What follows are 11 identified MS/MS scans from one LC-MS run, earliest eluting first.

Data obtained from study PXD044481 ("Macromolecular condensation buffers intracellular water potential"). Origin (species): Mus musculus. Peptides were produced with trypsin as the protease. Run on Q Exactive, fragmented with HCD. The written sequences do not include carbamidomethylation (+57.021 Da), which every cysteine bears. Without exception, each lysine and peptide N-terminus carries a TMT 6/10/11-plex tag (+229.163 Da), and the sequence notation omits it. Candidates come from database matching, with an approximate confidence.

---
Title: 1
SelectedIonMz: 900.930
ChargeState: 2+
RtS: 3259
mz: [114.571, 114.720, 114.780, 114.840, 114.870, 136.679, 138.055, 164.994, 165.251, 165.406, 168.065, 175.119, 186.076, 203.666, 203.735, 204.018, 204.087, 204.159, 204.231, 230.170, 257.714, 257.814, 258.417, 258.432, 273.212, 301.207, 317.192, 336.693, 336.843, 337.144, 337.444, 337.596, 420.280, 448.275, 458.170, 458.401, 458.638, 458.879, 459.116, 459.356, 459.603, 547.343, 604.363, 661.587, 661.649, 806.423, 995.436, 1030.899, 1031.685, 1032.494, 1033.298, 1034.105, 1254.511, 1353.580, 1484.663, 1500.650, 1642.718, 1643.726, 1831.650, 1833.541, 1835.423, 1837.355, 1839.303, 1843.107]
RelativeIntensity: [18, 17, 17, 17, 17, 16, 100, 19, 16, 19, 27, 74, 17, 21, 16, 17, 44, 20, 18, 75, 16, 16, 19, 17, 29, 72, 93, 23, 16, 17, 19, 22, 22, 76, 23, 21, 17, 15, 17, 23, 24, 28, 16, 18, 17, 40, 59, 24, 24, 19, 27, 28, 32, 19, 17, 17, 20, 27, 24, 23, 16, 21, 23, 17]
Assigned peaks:
| m/z | ion |
|---|---|
| 175.119 | y1 +R |
| 317.192 | y3 +AA |
| 995.436 | y11 |
| 1254.511 | y14 +GSD |
| 1353.580 | y15 +V |
| 1500.650 | y16 +F |
| 301.207 | b1 +A |
| 448.275 | b2 +F |
| 547.343 | b3 +V |
| 604.363 | b4 +G |
| 806.423 | b6 +SD |
| 1484.663 | b14 |
| 273.212 | a1 |
| 420.280 | a2 |
| 230.170 | cleaved tag |
Peptide call: AFVGSDSGSSSTGDAAR
Est. probability: 90%
Elemental formula: C70[13C]4H118N21[15N]O30
Precursor neutral mass: 1799.845 Da
Residues whose order the peaks leave open: S5-D6, S7-D14

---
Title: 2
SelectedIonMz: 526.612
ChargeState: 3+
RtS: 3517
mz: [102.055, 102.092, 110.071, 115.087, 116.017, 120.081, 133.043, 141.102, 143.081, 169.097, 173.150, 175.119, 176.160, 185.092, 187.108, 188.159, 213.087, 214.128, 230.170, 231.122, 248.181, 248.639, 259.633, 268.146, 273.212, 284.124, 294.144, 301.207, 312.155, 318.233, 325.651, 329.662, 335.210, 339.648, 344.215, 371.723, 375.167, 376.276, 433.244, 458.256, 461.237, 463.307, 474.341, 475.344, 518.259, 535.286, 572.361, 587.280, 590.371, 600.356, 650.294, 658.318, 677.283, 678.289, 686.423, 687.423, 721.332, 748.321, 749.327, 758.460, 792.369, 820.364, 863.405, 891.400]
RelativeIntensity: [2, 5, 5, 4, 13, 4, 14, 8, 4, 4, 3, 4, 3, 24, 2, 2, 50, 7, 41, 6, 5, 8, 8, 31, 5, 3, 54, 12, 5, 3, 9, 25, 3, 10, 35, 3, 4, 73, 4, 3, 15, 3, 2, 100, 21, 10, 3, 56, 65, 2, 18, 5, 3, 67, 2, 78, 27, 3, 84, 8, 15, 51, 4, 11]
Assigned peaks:
| m/z | ion |
|---|---|
| 376.276 | y1 +K |
| 475.344 | y2 +V |
| 590.371 | y3 +D |
| 687.423 | y4 +P |
| 344.215 | y4(2+) |
| 758.460 | y5 +A |
| 301.207 | b1 +A |
| 461.237 | b2 +C |
| 518.259 | b3 +G |
| 678.289 | b4 +C |
| 749.327 | b5 +A |
| 820.364 | b6 +A |
| 891.400 | b7 +A |
| 572.361 | y3-H2O |
| 335.210 | y4-H2O(2+) |
| 273.212 | a1 |
| 433.244 | a2 |
| 650.294 | a4 |
| 721.332 | a5 |
| 792.369 | a6 |
| 863.405 | a7 |
| 115.087 | internal-AA-CO |
| 141.102 | internal-AP-CO |
| 143.081 | internal-AA |
| 169.097 | internal-AP |
| 185.092 | internal-PD-CO |
| 213.087 | internal-PD |
| 284.124 | internal-APD |
| 312.155 | internal-PDV |
| 133.043 | immonium C(cam) |
| 230.170 | cleaved tag |
Peptide call: ACGCAAAPDVK
Est. probability: 99%
Elemental formula: C60[13C]8H114N16[15N]2O20S2
Precursor neutral mass: 1576.814 Da
Residues whose order the peaks leave open: none

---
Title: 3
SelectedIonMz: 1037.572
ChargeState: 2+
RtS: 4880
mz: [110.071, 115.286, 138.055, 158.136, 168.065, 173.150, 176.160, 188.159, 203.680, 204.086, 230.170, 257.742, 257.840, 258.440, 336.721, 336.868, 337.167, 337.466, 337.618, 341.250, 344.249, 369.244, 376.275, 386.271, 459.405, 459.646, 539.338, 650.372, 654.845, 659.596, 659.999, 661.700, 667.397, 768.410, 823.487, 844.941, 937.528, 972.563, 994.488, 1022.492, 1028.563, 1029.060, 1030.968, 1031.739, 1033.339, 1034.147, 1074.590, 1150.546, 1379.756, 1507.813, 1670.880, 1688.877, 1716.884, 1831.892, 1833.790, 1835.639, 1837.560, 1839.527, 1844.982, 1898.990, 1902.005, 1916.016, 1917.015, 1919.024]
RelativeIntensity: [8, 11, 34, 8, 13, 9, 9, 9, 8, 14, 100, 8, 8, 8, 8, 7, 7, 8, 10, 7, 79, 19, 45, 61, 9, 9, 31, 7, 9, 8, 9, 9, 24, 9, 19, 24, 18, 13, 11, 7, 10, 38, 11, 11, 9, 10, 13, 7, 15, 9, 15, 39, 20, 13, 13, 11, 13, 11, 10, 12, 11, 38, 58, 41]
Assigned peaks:
| m/z | ion |
|---|---|
| 376.275 | y1 +K |
| 539.338 | y2 +Y |
| 667.397 | y3 +Q |
| 823.487 | y5 +GV |
| 937.528 | y6 +N |
| 1074.590 | y7 +H |
| 1688.877 | y12 |
| 844.941 | y12(2+) |
| 386.271 | b1 +R |
| 654.845 | b9(2+) |
| 768.410 | b11(2+) +VQ |
| 650.372 | y3-NH3 |
| 1028.563 | precursor-H2O(2+) |
| 1029.060 | precursor-NH3(2+) |
| 110.071 | immonium H |
| 230.170 | cleaved tag |
Peptide call: RPPLCFHNGVQYK
Est. probability: 99%
Elemental formula: C89[13C]8H150N24[15N]2O22S
Precursor neutral mass: 2073.129 Da
Residues whose order the peaks leave open: P2-F6

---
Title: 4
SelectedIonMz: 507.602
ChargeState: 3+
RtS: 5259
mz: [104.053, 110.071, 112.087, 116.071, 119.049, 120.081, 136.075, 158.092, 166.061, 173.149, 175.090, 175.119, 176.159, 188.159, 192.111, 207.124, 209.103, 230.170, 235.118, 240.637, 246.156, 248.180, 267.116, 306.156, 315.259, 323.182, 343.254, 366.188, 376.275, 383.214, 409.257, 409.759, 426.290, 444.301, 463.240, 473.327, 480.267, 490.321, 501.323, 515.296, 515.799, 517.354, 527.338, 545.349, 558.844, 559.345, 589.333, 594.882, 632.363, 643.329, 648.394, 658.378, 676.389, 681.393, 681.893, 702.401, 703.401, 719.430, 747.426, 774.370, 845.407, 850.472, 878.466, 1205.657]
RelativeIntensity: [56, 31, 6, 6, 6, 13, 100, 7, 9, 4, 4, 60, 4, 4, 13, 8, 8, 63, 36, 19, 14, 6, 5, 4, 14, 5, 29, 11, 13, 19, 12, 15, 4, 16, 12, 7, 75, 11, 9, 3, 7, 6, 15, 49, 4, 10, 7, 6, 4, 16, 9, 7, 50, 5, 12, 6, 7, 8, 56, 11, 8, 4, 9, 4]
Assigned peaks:
| m/z | ion |
|---|---|
| 175.119 | y1 +R |
| 246.156 | y2 +A |
| 383.214 | y3 +H |
| 192.111 | y3(2+) |
| 480.267 | y4 +P |
| 240.637 | y4(2+) |
| 643.329 | y5 +Y |
| 774.370 | y6 +M |
| 845.407 | y7 +A |
| 343.254 | b1 +L |
| 444.301 | b2 +T |
| 545.349 | b3 +T |
| 676.389 | b4 +M |
| 747.426 | b5 +A |
| 878.466 | b6 +M |
| 158.092 | y1-NH3 |
| 366.188 | y3-NH3 |
| 463.240 | y4-NH3 |
| 426.290 | b2-H2O |
| 527.338 | b3-H2O |
| 658.378 | b4-H2O |
| 315.259 | a1 |
| 517.354 | a3 |
| 648.394 | a4 |
| 719.430 | a5 |
| 850.472 | a6 |
| 207.124 | internal-PH-CO |
| 209.103 | internal-HA |
| 235.118 | internal-PH |
| 306.156 | internal-PHA |
| 104.053 | immonium M |
| 110.071 | immonium H |
| 112.087 | immonium R-NH3 |
| 136.075 | immonium Y |
| 230.170 | cleaved tag |
Peptide call: LTTMAMYPHAR
Est. probability: 99%
Elemental formula: C64[13C]4H110N17[15N]O17S2
Precursor neutral mass: 1519.784 Da
Residues whose order the peaks leave open: none

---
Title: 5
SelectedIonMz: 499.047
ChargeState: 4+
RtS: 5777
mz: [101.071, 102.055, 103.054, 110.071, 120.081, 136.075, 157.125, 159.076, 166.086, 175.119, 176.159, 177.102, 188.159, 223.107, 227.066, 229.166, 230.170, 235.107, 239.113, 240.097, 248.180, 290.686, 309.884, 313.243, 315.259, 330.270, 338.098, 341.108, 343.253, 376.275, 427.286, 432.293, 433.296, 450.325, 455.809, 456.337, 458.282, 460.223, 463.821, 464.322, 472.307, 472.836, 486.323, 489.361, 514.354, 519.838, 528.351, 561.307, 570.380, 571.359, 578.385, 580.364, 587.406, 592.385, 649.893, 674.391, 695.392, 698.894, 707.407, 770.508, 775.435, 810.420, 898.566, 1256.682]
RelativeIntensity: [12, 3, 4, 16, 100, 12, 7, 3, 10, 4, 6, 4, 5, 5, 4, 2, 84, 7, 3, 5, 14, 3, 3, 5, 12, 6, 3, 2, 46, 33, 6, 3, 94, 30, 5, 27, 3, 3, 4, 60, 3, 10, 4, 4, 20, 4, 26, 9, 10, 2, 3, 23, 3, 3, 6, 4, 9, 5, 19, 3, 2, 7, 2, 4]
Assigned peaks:
| m/z | ion |
|---|---|
| 376.275 | y1 +K |
| 433.296 | y2 +G |
| 580.364 | y3 +F |
| 290.686 | y3(2+) |
| 695.392 | y4 +D |
| 810.420 | y5 +D |
| 343.253 | b1 +I |
| 456.337 | b2 +L |
| 570.380 | b3 +N |
| 464.322 | b4(2+) +K |
| 528.351 | b5(2+) +Q |
| 592.385 | b6(2+) +Q |
| 649.893 | b7(2+) +D |
| 707.407 | b8(2+) +D |
| 455.809 | b4-NH3(2+) |
| 519.838 | b5-NH3(2+) |
| 698.894 | b8-NH3(2+) |
| 315.259 | a1 |
| 472.307 | internal-NK |
| 486.323 | internal-KQ |
| 101.071 | immonium Q |
| 120.081 | immonium F |
| 230.170 | cleaved tag |
Peptide call: ILNKQQDDFGK
Est. probability: 99%
Elemental formula: C81[13C]12H152N19[15N]3O25
Precursor neutral mass: 1992.159 Da
Residues whose order the peaks leave open: none

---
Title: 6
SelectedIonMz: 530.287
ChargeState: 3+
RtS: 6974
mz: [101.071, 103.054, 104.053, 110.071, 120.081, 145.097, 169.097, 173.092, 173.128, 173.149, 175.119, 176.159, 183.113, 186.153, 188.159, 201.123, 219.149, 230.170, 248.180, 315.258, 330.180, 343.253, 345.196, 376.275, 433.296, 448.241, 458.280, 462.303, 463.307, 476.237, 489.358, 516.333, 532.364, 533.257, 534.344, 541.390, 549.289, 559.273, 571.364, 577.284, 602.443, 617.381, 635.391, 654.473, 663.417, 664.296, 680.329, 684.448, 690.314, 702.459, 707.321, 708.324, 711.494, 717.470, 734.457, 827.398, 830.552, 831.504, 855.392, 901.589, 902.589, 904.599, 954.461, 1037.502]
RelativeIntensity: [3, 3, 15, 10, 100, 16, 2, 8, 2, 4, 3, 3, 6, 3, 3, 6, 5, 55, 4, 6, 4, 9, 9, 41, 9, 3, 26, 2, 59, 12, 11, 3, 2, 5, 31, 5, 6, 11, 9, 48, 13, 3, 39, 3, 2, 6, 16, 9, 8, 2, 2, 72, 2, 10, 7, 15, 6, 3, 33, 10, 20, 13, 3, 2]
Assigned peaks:
| m/z | ion |
|---|---|
| 376.275 | y1 +K |
| 463.307 | y2 +S |
| 534.344 | y3 +A |
| 635.391 | y4 +T |
| 734.457 | y5 +V |
| 345.196 | b1 +D |
| 476.237 | b2 +M |
| 577.284 | b3 +T |
| 708.324 | b4 +M |
| 855.392 | b5 +F |
| 954.461 | b6 +V |
| 516.333 | y3-H2O |
| 617.381 | y4-H2O |
| 559.273 | b3-H2O |
| 690.314 | b4-H2O |
| 1037.502 | b7-H2O |
| 448.241 | a2 |
| 549.289 | a3 |
| 680.329 | a4 |
| 827.398 | a5 |
| 145.097 | internal-TA-CO |
| 173.092 | internal-TA |
| 173.128 | internal-VT-CO |
| 183.113 | internal-VT-H2O |
| 201.123 | internal-VT |
| 104.053 | immonium M |
| 120.081 | immonium F |
| 230.170 | cleaved tag |
Peptide call: DMTMFVTASK
Est. probability: 99%
Elemental formula: C64[13C]8H119N13[15N]2O20S2
Precursor neutral mass: 1587.839 Da
Residues whose order the peaks leave open: none

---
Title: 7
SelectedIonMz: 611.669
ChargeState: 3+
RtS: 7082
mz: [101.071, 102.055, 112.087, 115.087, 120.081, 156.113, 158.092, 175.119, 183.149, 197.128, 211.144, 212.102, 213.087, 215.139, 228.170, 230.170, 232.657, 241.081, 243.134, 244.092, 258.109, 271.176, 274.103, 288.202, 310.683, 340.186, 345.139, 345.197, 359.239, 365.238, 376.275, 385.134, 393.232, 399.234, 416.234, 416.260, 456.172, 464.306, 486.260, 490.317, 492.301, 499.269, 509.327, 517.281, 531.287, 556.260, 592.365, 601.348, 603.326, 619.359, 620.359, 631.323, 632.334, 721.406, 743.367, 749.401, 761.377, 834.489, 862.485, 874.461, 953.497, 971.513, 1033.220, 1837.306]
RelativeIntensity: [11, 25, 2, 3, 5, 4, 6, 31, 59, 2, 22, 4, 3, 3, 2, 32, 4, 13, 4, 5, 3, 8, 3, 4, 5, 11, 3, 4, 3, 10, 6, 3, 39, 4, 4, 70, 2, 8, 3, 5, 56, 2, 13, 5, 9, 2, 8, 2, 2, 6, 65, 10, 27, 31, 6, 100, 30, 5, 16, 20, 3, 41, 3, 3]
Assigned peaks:
| m/z | ion |
|---|---|
| 175.119 | y1 +R |
| 288.202 | y2 +L |
| 359.239 | y3 +A |
| 416.260 | y4 +G |
| 531.287 | y5 +D |
| 632.334 | y6 +T |
| 761.377 | y7 +E |
| 874.461 | y8 +L |
| 971.513 | y9 +P |
| 486.260 | y9(2+) |
| 393.232 | b1 +Y |
| 492.301 | b2 +V |
| 620.359 | b3 +Q |
| 749.401 | b4 +E |
| 862.485 | b5 +L |
| 158.092 | y1-NH3 |
| 271.176 | y2-NH3 |
| 399.234 | y4-NH3 |
| 743.367 | y7-H2O |
| 953.497 | y9-H2O |
| 365.238 | a1 |
| 464.306 | a2 |
| 592.365 | a3 |
| 721.406 | a4 |
| 834.489 | a5 |
| 183.149 | internal-LP-CO |
| 211.144 | internal-LP |
| 215.139 | internal-EL-CO |
| 243.134 | internal-EL |
| 244.092 | internal-DGA |
| 258.109 | internal-QE |
| 274.103 | internal-TDG |
| 340.186 | internal-ELP |
| 345.139 | internal-TDGA |
| 556.260 | internal-PLETD |
| 101.071 | immonium Q |
| 102.055 | immonium E |
| 112.087 | immonium R-NH3 |
| 230.170 | cleaved tag |
Peptide call: YVQELPLETDGALR
Est. probability: 99%
Elemental formula: C79[13C]4H134N19[15N]O26
Precursor neutral mass: 1831.985 Da
Residues whose order the peaks leave open: none

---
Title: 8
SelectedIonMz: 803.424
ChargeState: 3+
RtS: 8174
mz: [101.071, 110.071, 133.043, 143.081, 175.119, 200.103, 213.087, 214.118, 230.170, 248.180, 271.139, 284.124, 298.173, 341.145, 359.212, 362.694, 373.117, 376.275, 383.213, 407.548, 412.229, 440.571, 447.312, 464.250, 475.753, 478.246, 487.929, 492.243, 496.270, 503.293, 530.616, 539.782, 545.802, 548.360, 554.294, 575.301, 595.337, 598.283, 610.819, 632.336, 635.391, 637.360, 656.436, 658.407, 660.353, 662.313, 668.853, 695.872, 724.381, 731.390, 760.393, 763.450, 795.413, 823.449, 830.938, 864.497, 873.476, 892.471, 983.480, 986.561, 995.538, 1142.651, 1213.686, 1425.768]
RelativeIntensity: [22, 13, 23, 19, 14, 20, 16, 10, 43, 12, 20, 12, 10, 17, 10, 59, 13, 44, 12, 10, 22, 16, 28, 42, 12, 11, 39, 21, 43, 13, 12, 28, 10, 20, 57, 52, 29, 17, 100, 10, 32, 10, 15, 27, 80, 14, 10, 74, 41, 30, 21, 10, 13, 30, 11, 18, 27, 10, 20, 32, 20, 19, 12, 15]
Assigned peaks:
| m/z | ion |
|---|---|
| 175.119 | y1 +R |
| 503.293 | y4 +LSQ |
| 632.336 | y5 +E |
| 760.393 | y6 +Q |
| 873.476 | y7 +I |
| 986.561 | y8 +I |
| 1142.651 | y10 +GV |
| 1213.686 | y11 +A |
| 1425.768 | y13 +PD |
| 359.212 | b1 +E |
| 496.270 | b2 +H |
| 595.337 | b3 +V |
| 298.173 | b3(2+) |
| 724.381 | b4 +E |
| 362.694 | b4(2+) |
| 823.449 | b5 +V |
| 412.229 | b5(2+) |
| 983.480 | b6 +C |
| 492.243 | b6(2+) |
| 598.283 | b8(2+) +PD |
| 662.313 | b10(2+) +AG |
| 284.124 | internal-PDA |
| 341.145 | internal-PDAG |
| 373.117 | internal-CPD |
| 101.071 | immonium Q |
| 110.071 | immonium H |
| 133.043 | immonium C(cam) |
| 230.170 | cleaved tag |
Peptide call: EHVEVCPDAGVIIQELSQR
Est. probability: 90%
Elemental formula: C100[13C]4H171N28[15N]O34S
Precursor neutral mass: 2407.250 Da
Residues whose order the peaks leave open: P7-D8, L16-Q18

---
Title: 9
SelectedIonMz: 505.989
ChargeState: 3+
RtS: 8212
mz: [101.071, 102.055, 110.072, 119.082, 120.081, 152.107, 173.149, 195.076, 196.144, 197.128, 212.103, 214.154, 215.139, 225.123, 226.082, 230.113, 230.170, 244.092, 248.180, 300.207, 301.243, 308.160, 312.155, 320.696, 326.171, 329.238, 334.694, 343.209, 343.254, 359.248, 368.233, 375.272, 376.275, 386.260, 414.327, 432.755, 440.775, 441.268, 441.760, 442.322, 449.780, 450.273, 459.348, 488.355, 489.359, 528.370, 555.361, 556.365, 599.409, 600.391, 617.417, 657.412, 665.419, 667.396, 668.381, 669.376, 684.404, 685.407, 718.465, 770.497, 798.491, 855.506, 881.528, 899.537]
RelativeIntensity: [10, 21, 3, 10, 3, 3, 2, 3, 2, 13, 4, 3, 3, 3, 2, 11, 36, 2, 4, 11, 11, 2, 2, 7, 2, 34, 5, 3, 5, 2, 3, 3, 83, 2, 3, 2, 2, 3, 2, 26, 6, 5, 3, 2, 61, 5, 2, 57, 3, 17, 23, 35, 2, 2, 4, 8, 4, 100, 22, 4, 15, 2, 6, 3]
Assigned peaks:
| m/z | ion |
|---|---|
| 376.275 | y1 +K |
| 489.359 | y2 +L |
| 617.417 | y3 +Q |
| 718.465 | y4 +T |
| 329.238 | b1 +V |
| 442.322 | b2 +L |
| 556.365 | b3 +N |
| 685.407 | b4 +E |
| 798.491 | b5 +L |
| 899.537 | b6 +T |
| 359.248 | y1-NH3 |
| 599.409 | y3-H2O |
| 600.391 | y3-NH3 |
| 667.396 | b4-H2O |
| 668.381 | b4-NH3 |
| 881.528 | b6-H2O |
| 301.243 | a1 |
| 414.327 | a2 |
| 528.370 | a3 |
| 657.412 | a4 |
| 770.497 | a5 |
| 197.128 | internal-LT-H2O |
| 212.103 | internal-TQ-H2O |
| 215.139 | internal-LT |
| 226.082 | internal-NE-H2O |
| 230.113 | internal-TQ |
| 244.092 | internal-NE |
| 101.071 | immonium Q |
| 102.055 | immonium E |
| 230.170 | cleaved tag |
Peptide call: VLNELTQLK
Est. probability: 99%
Elemental formula: C63[13C]8H124N14[15N]2O19
Precursor neutral mass: 1514.945 Da
Residues whose order the peaks leave open: none

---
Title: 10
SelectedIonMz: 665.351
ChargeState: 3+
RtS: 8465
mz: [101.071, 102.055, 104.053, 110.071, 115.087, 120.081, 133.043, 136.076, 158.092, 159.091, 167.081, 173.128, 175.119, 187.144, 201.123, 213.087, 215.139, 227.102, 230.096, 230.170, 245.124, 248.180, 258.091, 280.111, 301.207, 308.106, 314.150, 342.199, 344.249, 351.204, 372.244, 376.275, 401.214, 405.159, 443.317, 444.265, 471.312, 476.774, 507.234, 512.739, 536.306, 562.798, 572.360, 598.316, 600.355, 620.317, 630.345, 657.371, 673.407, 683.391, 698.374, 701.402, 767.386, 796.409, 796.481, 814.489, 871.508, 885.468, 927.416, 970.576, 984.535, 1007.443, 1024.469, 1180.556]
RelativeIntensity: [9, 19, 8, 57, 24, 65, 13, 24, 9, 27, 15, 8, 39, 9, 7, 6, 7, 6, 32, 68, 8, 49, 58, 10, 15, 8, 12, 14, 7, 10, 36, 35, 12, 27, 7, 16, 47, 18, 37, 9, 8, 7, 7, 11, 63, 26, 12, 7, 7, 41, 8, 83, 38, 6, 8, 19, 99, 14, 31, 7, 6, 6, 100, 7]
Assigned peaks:
| m/z | ion |
|---|---|
| 175.119 | y1 +R |
| 507.234 | y5 |
| 620.317 | y6 +L |
| 767.386 | y7 +F |
| 927.416 | y8 +C |
| 1024.469 | y9 +P |
| 512.739 | y9(2+) |
| 1180.556 | y11 +GV |
| 301.207 | b1 +A |
| 372.244 | b2 +A |
| 471.312 | b3 +V |
| 600.355 | b4 +E |
| 701.402 | b5 +T |
| 814.489 | b6 +L |
| 871.508 | b7 +G |
| 970.576 | b8 +V |
| 158.092 | y1-NH3 |
| 245.124 | y2-NH3 |
| 1007.443 | y9-NH3 |
| 683.391 | b5-H2O |
| 796.481 | b6-H2O |
| 344.249 | a2 |
| 443.317 | a3 |
| 572.360 | a4 |
| 673.407 | a5 |
| 187.144 | internal-TL-CO |
| 215.139 | internal-TL |
| 230.096 | internal-PC-CO |
| 258.091 | internal-PC |
| 280.111 | internal-CF-CO |
| 308.106 | internal-CF |
| 405.159 | internal-PCF |
| 102.055 | immonium E |
| 104.053 | immonium M |
| 120.081 | immonium F |
| 133.043 | immonium C(cam) |
| 230.170 | cleaved tag |
Peptide call: AAVETLGVPCFLGGMSR
Est. probability: 99%
Elemental formula: C84[13C]4H145N22[15N]O25S2
Precursor neutral mass: 1993.031 Da
Residues whose order the peaks leave open: G13-S16

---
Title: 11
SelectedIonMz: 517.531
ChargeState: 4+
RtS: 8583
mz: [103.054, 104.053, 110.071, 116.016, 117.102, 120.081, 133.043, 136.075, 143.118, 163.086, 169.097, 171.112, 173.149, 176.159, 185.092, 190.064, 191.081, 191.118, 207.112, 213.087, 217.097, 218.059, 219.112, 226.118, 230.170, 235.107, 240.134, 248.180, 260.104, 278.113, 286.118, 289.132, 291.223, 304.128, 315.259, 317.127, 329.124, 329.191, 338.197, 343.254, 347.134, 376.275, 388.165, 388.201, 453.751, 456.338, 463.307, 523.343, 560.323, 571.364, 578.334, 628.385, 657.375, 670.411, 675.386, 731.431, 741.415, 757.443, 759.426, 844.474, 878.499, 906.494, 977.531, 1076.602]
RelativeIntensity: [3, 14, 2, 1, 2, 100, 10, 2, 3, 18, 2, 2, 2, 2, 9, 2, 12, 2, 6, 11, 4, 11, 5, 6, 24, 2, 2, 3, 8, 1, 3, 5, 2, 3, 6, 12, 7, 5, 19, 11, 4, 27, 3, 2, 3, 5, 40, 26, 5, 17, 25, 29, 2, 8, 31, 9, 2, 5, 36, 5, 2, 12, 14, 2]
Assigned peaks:
| m/z | ion |
|---|---|
| 376.275 | y1 +K |
| 463.307 | y2 +S |
| 578.334 | y3 +D |
| 675.386 | y4 +P |
| 338.197 | y4(2+) |
| 343.254 | b1 +I |
| 456.338 | b2 +L |
| 571.364 | b3 +D |
| 628.385 | b4 +G |
| 759.426 | b5 +M |
| 906.494 | b6 +F |
| 977.531 | b7 +A |
| 1076.602 | b8 +V |
| 560.323 | y3-H2O |
| 657.375 | y4-H2O |
| 329.191 | y4-H2O(2+) |
| 741.415 | b5-H2O |
| 315.259 | a1 |
| 731.431 | a5 |
| 878.499 | a6 |
| 143.118 | internal-AV-CO |
| 171.112 | internal-AV |
| 185.092 | internal-PD-CO |
| 190.064 | internal-CG-CO |
| 191.118 | internal-FA-CO |
| 213.087 | internal-PD |
| 218.059 | internal-CG |
| 219.112 | internal-FA |
| 260.104 | internal-VC |
| 317.127 | internal-VCG |
| 388.165 | internal-AVCG |
| 104.053 | immonium M |
| 120.081 | immonium F |
| 133.043 | immonium C(cam) |
| 230.170 | cleaved tag |
Peptide call: ILDGMFAVCGVPDSK
Est. probability: 99%
Elemental formula: C86[13C]8H153N19[15N]2O26S2
Precursor neutral mass: 2066.095 Da
Residues whose order the peaks leave open: C9-V11